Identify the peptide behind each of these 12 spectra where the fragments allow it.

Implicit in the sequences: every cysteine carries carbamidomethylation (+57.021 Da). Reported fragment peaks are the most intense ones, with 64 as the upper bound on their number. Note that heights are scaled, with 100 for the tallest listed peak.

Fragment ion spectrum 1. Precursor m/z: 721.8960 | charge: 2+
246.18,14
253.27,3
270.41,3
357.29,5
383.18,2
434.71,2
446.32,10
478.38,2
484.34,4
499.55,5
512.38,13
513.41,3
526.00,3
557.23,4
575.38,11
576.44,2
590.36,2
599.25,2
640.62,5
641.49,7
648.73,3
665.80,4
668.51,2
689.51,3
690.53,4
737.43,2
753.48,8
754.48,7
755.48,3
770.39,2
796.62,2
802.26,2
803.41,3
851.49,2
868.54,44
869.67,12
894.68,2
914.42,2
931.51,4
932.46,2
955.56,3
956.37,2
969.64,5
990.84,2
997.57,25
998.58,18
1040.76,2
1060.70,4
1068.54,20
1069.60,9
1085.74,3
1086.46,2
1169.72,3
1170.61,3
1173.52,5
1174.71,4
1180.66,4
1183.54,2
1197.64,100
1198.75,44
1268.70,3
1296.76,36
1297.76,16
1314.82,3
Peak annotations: {"246.18": "y2", "446.32": "y4", "575.38": "y5", "803.41": "y7", "931.51": "y8", "1060.70": "y9", "512.38": "b4", "753.48": "b6", "868.54": "b7", "997.57": "b8", "1068.54": "b9", "1197.64": "b10", "1296.76": "b11", "357.29": "y3-18", "914.42": "y8-17", "253.27": "b2-17", "851.49": "b7-17", "1180.66": "b10-17", "484.34": "a4", "969.64": "a8", "1169.72": "a10", "1268.70": "a11", "513.41": "b4 M+1", "576.44": "y5 M+1", "869.67": "b7 M+1", "932.46": "y8 M+1", "998.58": "b8 M+1", "1069.60": "b9 M+1", "1198.75": "b10 M+1", "1297.76": "b11 M+1"}
Top candidate: LRLEQLN(+0.98)EAEVK
Confidence in the match: favoured
Also possible: LRLEQ(+0.98)LNEAEVK (outside chance)
These differ only in where the modification sits.
Organism: Bacillus subtilis

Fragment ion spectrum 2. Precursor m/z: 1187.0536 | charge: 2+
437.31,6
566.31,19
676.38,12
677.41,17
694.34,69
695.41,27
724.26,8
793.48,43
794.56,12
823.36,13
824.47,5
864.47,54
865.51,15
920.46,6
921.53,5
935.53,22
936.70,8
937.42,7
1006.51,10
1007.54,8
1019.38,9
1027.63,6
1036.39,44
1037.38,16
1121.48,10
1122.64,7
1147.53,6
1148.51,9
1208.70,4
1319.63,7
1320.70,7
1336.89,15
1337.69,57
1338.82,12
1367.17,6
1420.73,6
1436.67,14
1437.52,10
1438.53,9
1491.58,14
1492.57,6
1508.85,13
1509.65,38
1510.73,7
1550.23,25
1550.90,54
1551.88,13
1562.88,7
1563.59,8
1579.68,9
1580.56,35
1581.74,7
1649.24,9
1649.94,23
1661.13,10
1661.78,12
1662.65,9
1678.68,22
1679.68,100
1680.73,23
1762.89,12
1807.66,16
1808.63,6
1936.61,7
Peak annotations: {"437.31": "y3", "566.31": "y4", "694.34": "y5", "793.48": "y6", "864.47": "y7", "935.53": "y8", "1006.51": "y9", "1121.48": "y10", "1208.70": "y11", "1337.69": "y12", "1436.67": "y13", "1550.90": "y14", "1649.94": "y15", "1762.89": "y16", "1027.63": "y18^2+", "724.26": "b6", "823.36": "b7", "937.42": "b8", "1036.39": "b9", "1509.65": "b14", "1580.56": "b15", "1679.68": "b16", "1807.66": "b17", "676.38": "y5-18", "677.41": "y5-17", "1319.63": "y12-18", "920.46": "b8-17", "1019.38": "b9-17", "1147.53": "b10-18", "1148.51": "b10-17", "1420.73": "b13-18", "1491.58": "b14-18", "1562.88": "b15-18", "1563.59": "b15-17", "1661.78": "b16-18", "695.41": "y5 M+1", "794.56": "y6 M+1", "824.47": "b7 M+1", "865.51": "y7 M+1", "936.70": "y8 M+1", "1007.54": "y9 M+1", "1037.38": "b9 M+1", "1122.64": "y10 M+1", "1338.82": "y12 M+1", "1437.52": "y13 M+1", "1510.73": "b14 M+1", "1551.88": "y14 M+1", "1581.74": "b15 M+1", "1662.65": "b16-18 M+1", "1680.73": "b16 M+1", "1808.63": "b17 M+1"}
Top candidate: DGFYQIVNVQ(+0.98)SDAAAVQEFDR
Confidence in the match: secure
Modified residues: deamidation on Q10
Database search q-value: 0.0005
Organism: Bacillus subtilis

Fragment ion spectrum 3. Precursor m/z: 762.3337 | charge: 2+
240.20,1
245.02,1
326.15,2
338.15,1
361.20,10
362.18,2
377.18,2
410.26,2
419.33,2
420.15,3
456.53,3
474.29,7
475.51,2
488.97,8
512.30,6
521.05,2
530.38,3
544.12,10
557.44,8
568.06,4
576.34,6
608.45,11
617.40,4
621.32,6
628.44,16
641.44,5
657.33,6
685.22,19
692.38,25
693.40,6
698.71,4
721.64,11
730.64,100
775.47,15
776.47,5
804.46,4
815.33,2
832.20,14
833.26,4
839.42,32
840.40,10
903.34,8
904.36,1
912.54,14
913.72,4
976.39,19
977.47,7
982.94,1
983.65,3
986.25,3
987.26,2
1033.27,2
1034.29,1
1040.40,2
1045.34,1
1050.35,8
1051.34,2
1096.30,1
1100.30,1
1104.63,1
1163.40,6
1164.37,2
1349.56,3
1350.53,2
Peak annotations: {"361.20": "y3", "474.29": "y4", "621.32": "y5", "692.38": "y6", "839.42": "y7", "976.39": "y8", "617.40": "y10^2+", "420.15": "b3", "685.22": "b5", "832.20": "b6", "903.34": "b7", "1050.35": "b8", "1163.40": "b9", "1349.56": "b11", "608.45": "y10-18^2+", "657.33": "a5", "362.18": "y3 M+1", "693.40": "y6 M+1", "833.26": "b6 M+1", "840.40": "y7 M+1", "904.36": "b7 M+1", "977.47": "y8 M+1", "1051.34": "b8 M+1", "1164.37": "b9 M+1", "1350.53": "b11 M+1"}
Top candidate: (+27.99)-FDEQHFAM(+15.99)IGER
Confidence in the match: favoured

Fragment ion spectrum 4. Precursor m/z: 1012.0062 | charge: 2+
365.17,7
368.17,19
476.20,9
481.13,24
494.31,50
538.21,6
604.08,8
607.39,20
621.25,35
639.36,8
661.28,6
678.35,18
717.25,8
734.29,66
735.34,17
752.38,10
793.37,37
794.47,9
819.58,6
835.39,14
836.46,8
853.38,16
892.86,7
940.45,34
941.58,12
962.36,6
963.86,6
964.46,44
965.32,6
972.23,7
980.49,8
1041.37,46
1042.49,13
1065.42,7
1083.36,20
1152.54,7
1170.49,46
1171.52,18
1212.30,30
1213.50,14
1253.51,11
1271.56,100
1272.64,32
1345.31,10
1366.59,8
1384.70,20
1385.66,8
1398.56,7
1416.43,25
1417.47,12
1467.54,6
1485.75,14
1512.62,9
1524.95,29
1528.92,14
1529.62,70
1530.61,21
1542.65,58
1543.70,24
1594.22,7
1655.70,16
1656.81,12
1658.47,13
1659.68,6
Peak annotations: {"365.17": "y3", "494.31": "y4", "607.39": "y5", "678.35": "y6", "793.37": "y7", "940.45": "y8", "1041.37": "y9", "1170.49": "y10", "1271.56": "y11", "1384.70": "y12", "1485.75": "y13", "1542.65": "y14", "1655.70": "y15", "368.17": "b3", "481.13": "b4", "538.21": "b5", "639.36": "b6", "752.38": "b7", "853.38": "b8", "1083.36": "b10", "1416.43": "b13", "1529.62": "b14", "476.20": "y4-18", "661.28": "y6-17", "1152.54": "y10-18", "1253.51": "y11-18", "1366.59": "y12-18", "1467.54": "y13-18", "819.58": "y15-18^2+", "621.25": "b6-18", "835.39": "b8-18", "964.46": "b9-18", "1065.42": "b10-18", "1398.56": "b13-18", "1512.62": "b14-17", "734.29": "b7-18 or y13-18^2+", "794.47": "y7 M+1", "941.58": "y8 M+1", "1042.49": "y9 M+1", "1171.52": "y10 M+1", "1272.64": "y11 M+1", "1385.66": "y12 M+1", "1417.47": "b13 M+1", "1530.61": "b14 M+1", "1543.70": "y14 M+1", "1656.81": "y15 M+1"}
Top candidate: (+26.02)-VNQIGTLTETFDAIEM(+15.99)AK
Confidence in the match: probable
Modified residues: an acetaldehyde adduct on the N-terminus and oxidation on M16
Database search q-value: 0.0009
Organism: Bacillus subtilis

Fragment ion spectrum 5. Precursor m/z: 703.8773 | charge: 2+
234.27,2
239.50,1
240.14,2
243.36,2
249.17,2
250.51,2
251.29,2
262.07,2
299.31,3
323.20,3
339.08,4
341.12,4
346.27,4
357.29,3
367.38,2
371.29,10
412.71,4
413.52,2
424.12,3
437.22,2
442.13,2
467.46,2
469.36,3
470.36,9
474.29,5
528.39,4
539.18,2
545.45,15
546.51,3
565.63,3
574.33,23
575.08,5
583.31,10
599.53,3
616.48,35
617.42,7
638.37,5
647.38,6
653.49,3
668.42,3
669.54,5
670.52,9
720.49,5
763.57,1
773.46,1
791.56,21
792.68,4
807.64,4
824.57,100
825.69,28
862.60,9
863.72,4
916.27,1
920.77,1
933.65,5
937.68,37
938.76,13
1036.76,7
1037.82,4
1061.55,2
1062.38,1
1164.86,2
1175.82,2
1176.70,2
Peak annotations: {"346.27": "y3", "474.29": "y4", "545.45": "y5", "616.48": "y6", "824.57": "y8", "937.68": "y9", "469.36": "y9^2+", "1036.76": "y10", "1164.86": "y11", "243.36": "b2", "371.29": "b3", "470.36": "b4", "720.49": "b6", "791.56": "b7", "862.60": "b8", "933.65": "b9", "1061.55": "b10", "1175.82": "b11", "528.39": "y5-17", "670.52": "y7-17", "583.31": "b5 or y11^2+", "546.51": "y5 M+1", "617.42": "y6 M+1", "792.68": "b7 M+1", "825.69": "y8 M+1", "863.72": "b8 M+1", "938.76": "y9 M+1", "1037.82": "y10 M+1", "1062.38": "b10 M+1"}
Top candidate: IQ(+0.98)QVIHAAAQNGR
Confidence in the match: probable
Also possible: IQQ(+0.98)VIHAAAQNGR (outside chance)
These differ only in where the modification sits.
Modified residues: deamidation on Q2
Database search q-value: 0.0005
Organism: Bacillus subtilis

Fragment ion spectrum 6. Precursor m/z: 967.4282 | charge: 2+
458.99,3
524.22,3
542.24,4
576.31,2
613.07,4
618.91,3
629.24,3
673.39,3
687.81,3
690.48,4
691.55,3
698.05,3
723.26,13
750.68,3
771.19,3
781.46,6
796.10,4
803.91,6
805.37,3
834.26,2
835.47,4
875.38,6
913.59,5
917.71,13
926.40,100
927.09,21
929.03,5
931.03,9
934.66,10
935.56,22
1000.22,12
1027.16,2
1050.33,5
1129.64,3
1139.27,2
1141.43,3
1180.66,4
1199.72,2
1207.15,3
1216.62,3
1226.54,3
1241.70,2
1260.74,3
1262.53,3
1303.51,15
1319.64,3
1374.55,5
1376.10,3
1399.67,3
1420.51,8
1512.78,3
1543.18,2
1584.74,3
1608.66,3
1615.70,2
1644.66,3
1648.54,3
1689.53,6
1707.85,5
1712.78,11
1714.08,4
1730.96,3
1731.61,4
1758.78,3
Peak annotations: {"576.31": "y5", "1000.22": "y8", "1129.64": "y9", "1303.51": "y11", "1374.55": "y12", "687.81": "y12^2+", "723.26": "y13^2+", "1707.85": "y15", "805.37": "b8", "1615.70": "b14", "673.39": "y6-17", "835.47": "y7-18", "1689.53": "y15-18", "542.24": "b5-18", "613.07": "b6-18", "1226.54": "b11-18", "1712.78": "b15-18"}
Top candidate: (+42.01)-LAM(+15.99)DAASSEFYNKEDGK
Confidence in the match: uncertain

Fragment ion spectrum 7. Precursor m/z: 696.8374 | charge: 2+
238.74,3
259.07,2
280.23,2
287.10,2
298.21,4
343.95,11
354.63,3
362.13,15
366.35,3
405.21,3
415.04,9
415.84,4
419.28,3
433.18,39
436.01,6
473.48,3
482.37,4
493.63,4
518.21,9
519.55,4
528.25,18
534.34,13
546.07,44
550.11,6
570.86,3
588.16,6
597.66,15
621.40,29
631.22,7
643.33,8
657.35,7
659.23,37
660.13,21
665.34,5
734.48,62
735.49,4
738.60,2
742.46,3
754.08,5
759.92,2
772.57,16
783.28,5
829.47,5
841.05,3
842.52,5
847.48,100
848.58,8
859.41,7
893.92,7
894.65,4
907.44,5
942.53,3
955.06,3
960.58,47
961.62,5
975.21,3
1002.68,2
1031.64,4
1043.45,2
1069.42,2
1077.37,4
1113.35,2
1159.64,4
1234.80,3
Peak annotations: {"419.28": "y4", "534.34": "y5", "621.40": "y6", "734.48": "y7", "847.48": "y8", "960.58": "y9", "1031.64": "y10", "362.13": "b3", "433.18": "b4", "546.07": "b5", "659.23": "b6", "772.57": "b7", "859.41": "b8", "829.47": "y8-18", "942.53": "y9-18", "287.10": "b2-18", "343.95": "b3-18", "415.04": "b4-18", "528.25": "b5-18", "1043.45": "b10-18", "405.21": "a4", "518.21": "a5", "660.13": "b6 M+1", "735.49": "y7 M+1", "848.58": "y8 M+1", "961.62": "y9 M+1"}
Top candidate: (+42.01)-M(+15.99)DGAIILSDSGQK
Confidence in the match: probable
Modified residues: acetylation on the N-terminus and oxidation on M1
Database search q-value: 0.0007
Organism: Bacillus subtilis

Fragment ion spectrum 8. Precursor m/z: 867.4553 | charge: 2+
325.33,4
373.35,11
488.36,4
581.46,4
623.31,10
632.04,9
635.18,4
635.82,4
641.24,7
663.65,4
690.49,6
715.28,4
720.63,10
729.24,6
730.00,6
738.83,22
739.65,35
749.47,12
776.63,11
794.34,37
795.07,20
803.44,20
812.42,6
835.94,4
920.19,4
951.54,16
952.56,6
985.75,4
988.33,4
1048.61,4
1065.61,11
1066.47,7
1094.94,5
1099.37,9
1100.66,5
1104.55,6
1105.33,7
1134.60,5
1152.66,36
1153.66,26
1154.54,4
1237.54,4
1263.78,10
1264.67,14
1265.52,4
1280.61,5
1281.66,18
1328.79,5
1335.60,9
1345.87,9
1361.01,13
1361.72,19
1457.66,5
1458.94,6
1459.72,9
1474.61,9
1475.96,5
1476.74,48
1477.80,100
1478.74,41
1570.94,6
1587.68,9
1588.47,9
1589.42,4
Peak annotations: {"373.35": "y3", "488.36": "y4", "749.47": "y6", "951.54": "y8", "1153.66": "y10", "1281.66": "y11", "1477.80": "y13", "739.65": "y13^2+", "803.44": "y14^2+", "581.46": "b5", "1361.72": "b12", "1048.61": "y9-18", "1264.67": "y11-17", "1459.72": "y13-18", "1457.66": "b13-17", "1570.94": "b14-17", "794.34": "b14^2+ or y14-18^2+", "952.56": "y8 M+1", "1154.54": "y10 M+1", "1265.52": "y11-17 M+1", "1478.74": "y13 M+1"}
Top candidate: KQPVQSN(+0.98)TTNFDILK
Confidence in the match: uncertain
Also possible: KQPVQ(+0.98)SNTTNFDILK (outside chance); KQ(+0.98)PVQSNTTNFDILK (outside chance)
These differ only in where the modification sits.
Organism: Bacillus subtilis

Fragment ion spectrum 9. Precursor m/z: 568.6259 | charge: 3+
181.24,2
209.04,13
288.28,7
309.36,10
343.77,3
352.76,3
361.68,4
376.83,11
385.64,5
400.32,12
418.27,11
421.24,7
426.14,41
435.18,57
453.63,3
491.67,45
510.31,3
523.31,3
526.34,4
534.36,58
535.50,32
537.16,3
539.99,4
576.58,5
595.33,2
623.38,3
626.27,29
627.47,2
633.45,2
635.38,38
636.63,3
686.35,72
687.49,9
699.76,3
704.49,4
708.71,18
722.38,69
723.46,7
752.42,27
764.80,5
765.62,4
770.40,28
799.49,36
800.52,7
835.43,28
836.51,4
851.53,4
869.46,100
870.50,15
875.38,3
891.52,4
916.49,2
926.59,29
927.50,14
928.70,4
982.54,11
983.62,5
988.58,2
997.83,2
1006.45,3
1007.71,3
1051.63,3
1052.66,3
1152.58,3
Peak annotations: {"288.28": "y2", "435.18": "y3", "534.36": "y4", "635.38": "y5", "722.38": "y6", "835.43": "y7", "770.40": "b6", "869.46": "b7", "982.54": "b8", "491.67": "b8^2+", "708.71": "b12^2+", "704.49": "y6-18", "523.31": "b4-17", "752.42": "b6-18", "376.83": "b6-18^2+", "426.14": "b7-18^2+", "1051.63": "b9-18", "526.34": "b9-18^2+", "1152.58": "b10-18", "626.27": "b11-18^2+", "418.27": "y7^2+ or y3-17", "723.46": "y6 M+1", "836.51": "y7 M+1", "870.50": "b7 M+1", "983.62": "b8 M+1"}
Top candidate: (+42.01)-DRPEETVISTVM(+15.99)LR
Confidence in the match: favoured

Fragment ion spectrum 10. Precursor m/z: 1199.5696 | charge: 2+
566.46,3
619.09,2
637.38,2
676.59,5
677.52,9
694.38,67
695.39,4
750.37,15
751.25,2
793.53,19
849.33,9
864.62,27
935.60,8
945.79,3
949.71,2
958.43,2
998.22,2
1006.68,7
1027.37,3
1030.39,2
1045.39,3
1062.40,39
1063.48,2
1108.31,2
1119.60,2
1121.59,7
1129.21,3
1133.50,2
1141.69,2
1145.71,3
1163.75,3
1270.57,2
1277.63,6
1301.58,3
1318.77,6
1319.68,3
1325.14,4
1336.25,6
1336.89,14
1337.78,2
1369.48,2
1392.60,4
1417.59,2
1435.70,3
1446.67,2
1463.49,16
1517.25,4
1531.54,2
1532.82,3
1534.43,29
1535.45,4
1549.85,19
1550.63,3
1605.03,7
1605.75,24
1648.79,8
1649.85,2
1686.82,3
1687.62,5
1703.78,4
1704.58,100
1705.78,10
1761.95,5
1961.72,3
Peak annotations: {"566.46": "y4", "694.38": "y5", "793.53": "y6", "864.62": "y7", "935.60": "y8", "1006.68": "y9", "1121.59": "y10", "1336.89": "y12", "1549.85": "y14", "1648.79": "y15", "1761.95": "y16", "1129.21": "y20^2+", "637.38": "b5", "750.37": "b6", "849.33": "b7", "1062.40": "b9", "1277.63": "b11", "1392.60": "b12", "1463.49": "b13", "1605.75": "b15", "1704.58": "b16", "1318.77": "y12-18", "1417.59": "y13-18", "1532.82": "y14-17", "1045.39": "b9-17", "1446.67": "b13-17", "1686.82": "b16-18", "695.39": "y5 M+1", "751.25": "b6 M+1", "1063.48": "b9 M+1", "1337.78": "y12 M+1", "1649.85": "y15 M+1", "1705.78": "b16 M+1"}
Top candidate: (+26.02)-DGFYQIVNVQSDAAAVQEFDR
Confidence in the match: probable
Modified residues: an acetaldehyde adduct on the N-terminus
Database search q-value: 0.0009
Organism: Bacillus subtilis

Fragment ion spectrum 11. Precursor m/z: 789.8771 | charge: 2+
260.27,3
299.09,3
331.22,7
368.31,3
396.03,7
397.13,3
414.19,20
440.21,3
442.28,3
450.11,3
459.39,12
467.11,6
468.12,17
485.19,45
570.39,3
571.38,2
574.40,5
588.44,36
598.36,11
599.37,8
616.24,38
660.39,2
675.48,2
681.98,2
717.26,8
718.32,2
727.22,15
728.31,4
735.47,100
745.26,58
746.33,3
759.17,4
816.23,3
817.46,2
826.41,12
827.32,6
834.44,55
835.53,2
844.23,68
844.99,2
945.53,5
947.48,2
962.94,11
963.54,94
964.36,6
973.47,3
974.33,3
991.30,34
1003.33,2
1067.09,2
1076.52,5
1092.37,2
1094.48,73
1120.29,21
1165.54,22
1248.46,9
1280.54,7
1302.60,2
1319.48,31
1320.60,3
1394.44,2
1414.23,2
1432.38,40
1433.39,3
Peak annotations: {"260.27": "y2", "331.22": "y3", "459.39": "y4", "588.44": "y5", "735.47": "y6", "834.44": "y7", "963.54": "y8", "1094.48": "y9", "1165.54": "y10", "1280.54": "y11", "299.09": "b3", "414.19": "b4", "485.19": "b5", "616.24": "b6", "745.26": "b7", "844.23": "b8", "991.30": "b9", "1120.29": "b10", "1248.46": "b11", "1319.48": "b12", "1432.38": "b13", "442.28": "y4-17", "570.39": "y5-18", "945.53": "y8-18", "1076.52": "y9-18", "396.03": "b4-18", "467.11": "b5-18", "468.12": "b5-17", "598.36": "b6-18", "727.22": "b7-18", "826.41": "b8-18", "973.47": "b9-18", "974.33": "b9-17", "1302.60": "b12-17", "746.33": "b7 M+1", "835.53": "y7 M+1", "964.36": "y8 M+1", "1320.60": "b12 M+1", "1433.39": "b13 M+1"}
Top candidate: (+26.02)-TGNDAMEVFEQALK
Confidence in the match: probable
Modified residues: an acetaldehyde adduct on the N-terminus
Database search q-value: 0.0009
Organism: Bacillus subtilis

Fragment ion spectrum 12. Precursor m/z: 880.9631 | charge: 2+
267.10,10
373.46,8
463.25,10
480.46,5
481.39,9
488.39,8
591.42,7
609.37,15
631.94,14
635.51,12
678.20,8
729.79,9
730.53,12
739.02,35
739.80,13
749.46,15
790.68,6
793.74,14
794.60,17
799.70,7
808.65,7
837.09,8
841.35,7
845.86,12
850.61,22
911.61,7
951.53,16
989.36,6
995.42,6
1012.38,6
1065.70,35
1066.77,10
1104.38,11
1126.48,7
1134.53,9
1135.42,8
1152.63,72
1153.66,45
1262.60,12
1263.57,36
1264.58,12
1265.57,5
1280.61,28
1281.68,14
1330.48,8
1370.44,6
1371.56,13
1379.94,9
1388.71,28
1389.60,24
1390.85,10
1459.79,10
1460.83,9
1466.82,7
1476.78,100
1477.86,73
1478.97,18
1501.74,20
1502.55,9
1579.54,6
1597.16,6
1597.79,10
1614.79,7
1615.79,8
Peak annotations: {"373.46": "y3", "488.39": "y4", "635.51": "y5", "749.46": "y6", "850.61": "y7", "951.53": "y8", "1065.70": "y9", "1152.63": "y10", "1280.61": "y11", "1379.94": "y12", "1476.78": "y13", "739.02": "y13^2+", "481.39": "b4", "609.37": "b5", "911.61": "b8", "1126.48": "b10", "1388.71": "b12", "1501.74": "b13", "1614.79": "b14", "1134.53": "y10-18", "1262.60": "y11-18", "631.94": "y11-18^2+", "1459.79": "y13-17", "267.10": "b2-18", "463.25": "b4-18", "591.42": "b5-18", "995.42": "b9-17", "1371.56": "b12-17", "1597.79": "b14-17", "1066.77": "y9 M+1", "1153.66": "y10 M+1", "1281.68": "y11 M+1", "1389.60": "b12 M+1", "1460.83": "y13-17 M+1", "1477.86": "y13 M+1", "1502.55": "b13 M+1", "1615.79": "b14 M+1"}
Top candidate: (+27.99)-KQPVQSNTTNFDILK
Confidence in the match: probable
Modified residues: formylation on the N-terminus
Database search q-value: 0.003
Organism: Bacillus subtilis

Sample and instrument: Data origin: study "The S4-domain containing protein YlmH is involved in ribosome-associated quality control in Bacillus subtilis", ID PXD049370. Source species: Bacillus subtilis subsp. subtilis str. 168. The digesting enzyme was trypsin. The mass spectrometer was Q Exactive Plus. Fragment masses are of low resolution, good to about 0.5 m/z.